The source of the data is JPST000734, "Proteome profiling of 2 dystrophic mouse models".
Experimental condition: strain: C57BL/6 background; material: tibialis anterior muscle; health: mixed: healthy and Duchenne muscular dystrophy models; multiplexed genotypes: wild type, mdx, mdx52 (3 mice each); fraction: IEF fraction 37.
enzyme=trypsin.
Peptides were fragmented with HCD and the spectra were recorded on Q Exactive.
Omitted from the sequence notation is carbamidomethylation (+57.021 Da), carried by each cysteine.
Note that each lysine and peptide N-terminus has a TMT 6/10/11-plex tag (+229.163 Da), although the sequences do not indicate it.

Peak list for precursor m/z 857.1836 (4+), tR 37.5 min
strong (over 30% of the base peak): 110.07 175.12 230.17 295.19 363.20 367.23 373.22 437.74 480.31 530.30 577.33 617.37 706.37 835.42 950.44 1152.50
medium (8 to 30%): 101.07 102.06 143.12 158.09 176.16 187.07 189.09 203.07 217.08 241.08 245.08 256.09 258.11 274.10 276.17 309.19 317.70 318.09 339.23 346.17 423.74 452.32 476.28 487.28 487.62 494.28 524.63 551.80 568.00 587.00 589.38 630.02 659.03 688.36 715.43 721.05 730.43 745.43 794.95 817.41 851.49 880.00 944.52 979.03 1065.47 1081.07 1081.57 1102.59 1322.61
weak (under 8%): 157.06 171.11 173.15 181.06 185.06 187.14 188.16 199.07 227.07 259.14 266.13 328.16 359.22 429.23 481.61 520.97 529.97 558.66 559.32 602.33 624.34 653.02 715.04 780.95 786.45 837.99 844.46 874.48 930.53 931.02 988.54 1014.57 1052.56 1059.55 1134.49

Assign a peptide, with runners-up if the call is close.
HIHQELDKELGESEGLSDDEETISTR
Assignment confidence: 99%

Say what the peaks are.
175.12,y1+ +R
276.17,y2+ +T
363.20,y3+ +S
476.28,y4+ +I
577.33,y5+ +T
706.37,y6+ +E
835.42,y7+ +E
950.44,y8+ +D
1065.47,y9+ +D
1152.50,y10+ +S
1322.61,y12+ +GL
367.23,b1+ +H
480.31,b2+ +I
617.37,b3+ +H
309.19,b3++
745.43,b4+ +Q
373.22,b4++
874.48,b5+ +E
437.74,b5++
494.28,b6++ +L
1102.59,b7+ +D
551.80,b7++
730.43,b8++ +K
487.28,b8+++
794.95,b9++ +E
530.30,b9+++
851.49,b10++ +L
568.00,b10+++
880.00,b11++ +G
587.00,b11+++
944.52,b12++ +E
630.02,b12+++
659.03,b13+++ +S
1052.56,b14++ +E
1081.07,b15++ +G
721.05,b15+++
158.09,y1-NH3+
259.14,y2-NH3+
346.17,y3-NH3+
559.32,y5-H2O+
688.36,y6-H2O+
817.41,y7-H2O+
1134.49,y10-H2O+
429.23,b5-NH3++
979.03,b13-H2O++
339.23,a1+
452.32,a2+
589.38,a3+
143.12,int LG-CO
171.11,int LG
185.06,int SD-H2O
187.07,int GE
189.09,int ST
199.07,int ES-H2O
203.07,int SD
217.08,int ES
227.07,int DE-H2O
245.08,int DE
256.09,int GES-H2O
258.11,int QE
266.13,int HQ
274.10,int GES
318.09,int SDD
602.33,int DKE
101.07,imm. Q
102.06,imm. E
110.07,imm. H
230.17,tag ion
487.62,b8+++ 13C
1081.57,b15++ 13C